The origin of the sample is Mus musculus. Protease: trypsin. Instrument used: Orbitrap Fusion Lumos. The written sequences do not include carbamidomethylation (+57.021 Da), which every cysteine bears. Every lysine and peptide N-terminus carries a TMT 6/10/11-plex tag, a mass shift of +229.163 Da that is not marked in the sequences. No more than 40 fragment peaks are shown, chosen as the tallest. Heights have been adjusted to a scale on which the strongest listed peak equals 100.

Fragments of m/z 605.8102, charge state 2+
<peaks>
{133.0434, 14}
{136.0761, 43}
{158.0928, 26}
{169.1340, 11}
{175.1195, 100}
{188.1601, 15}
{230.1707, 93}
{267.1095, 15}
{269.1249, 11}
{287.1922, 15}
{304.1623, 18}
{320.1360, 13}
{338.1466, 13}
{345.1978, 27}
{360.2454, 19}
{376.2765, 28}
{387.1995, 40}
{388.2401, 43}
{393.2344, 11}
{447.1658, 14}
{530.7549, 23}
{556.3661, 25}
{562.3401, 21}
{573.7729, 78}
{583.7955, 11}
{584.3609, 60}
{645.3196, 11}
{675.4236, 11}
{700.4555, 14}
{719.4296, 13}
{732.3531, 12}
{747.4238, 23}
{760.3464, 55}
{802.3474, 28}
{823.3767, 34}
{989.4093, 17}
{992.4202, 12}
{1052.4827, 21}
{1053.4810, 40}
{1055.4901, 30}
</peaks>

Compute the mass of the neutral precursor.
Applying (m/z − 1.00728) × 2 yields 1209.606 Da.

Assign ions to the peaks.
175.1195 is y1+ +R, 304.1623 is y2+ +E, 823.3767 is y6+, 287.1922 is b1+ +G, 388.2401 is b2+ +T, 584.3609 is b4+ +PV, 747.4238 is b5+ +Y, 158.0928 is y1-NH3+, 447.1658 is y3-NH3+, 360.2454 is a2+, 556.3661 is a4+, 719.4296 is a5+, 133.0434 is imm C(cam), 136.0761 is imm Y, 230.1707 is tag ion

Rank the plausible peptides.
GTPVYCER
Reliability: 99%